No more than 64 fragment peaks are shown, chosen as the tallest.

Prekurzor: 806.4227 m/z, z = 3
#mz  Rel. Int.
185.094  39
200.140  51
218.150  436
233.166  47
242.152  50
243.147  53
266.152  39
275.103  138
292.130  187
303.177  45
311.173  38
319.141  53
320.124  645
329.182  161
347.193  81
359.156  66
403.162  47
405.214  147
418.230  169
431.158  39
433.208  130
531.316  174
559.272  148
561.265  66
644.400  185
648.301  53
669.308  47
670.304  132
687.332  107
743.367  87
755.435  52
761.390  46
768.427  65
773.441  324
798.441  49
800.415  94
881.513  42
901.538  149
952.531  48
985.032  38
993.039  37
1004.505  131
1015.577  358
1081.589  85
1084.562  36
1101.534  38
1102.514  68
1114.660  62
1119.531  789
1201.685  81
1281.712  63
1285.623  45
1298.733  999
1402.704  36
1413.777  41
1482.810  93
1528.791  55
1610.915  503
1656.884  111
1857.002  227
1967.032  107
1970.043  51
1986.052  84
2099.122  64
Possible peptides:
1) NGFIQSLKDDPSVS(fo)KEILAEAK [0.20]
2) NGFIQSLKDDPS(fo)VSKEILAEAK [0.15]
Localization is not certain.
Precursor neutral mass: 2416.246 Da
Annotation for the leading candidate: 218.150 is y2; 773.441 is y7; 644.400 is y6; 531.316 is y5; 418.230 is y4; 329.182 is y3-H2O; 901.538 is y8; 800.415 is precursor-H2O+++; 743.367 is b7-NH3; 1986.052 is y18; 347.193 is y3; 359.156 is int(KDD); 2099.122 is y19; 1281.712 is y12-H2O; 319.141 is b3; 755.435 is y7-H2O; 200.140 is y2-H2O; 1101.534 is b10-NH3

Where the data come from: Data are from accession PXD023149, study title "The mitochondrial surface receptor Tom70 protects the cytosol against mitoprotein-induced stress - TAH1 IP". The analysed material came from Saccharomyces cerevisiae. Sample details: material: cell lysate; extract: GFP-Trap immunoprecipitate. Enzyme used for proteolysis: trypsin. The instrument was Q Exactive HF. The software merged each recognised isotope cluster into one peak at charge 1.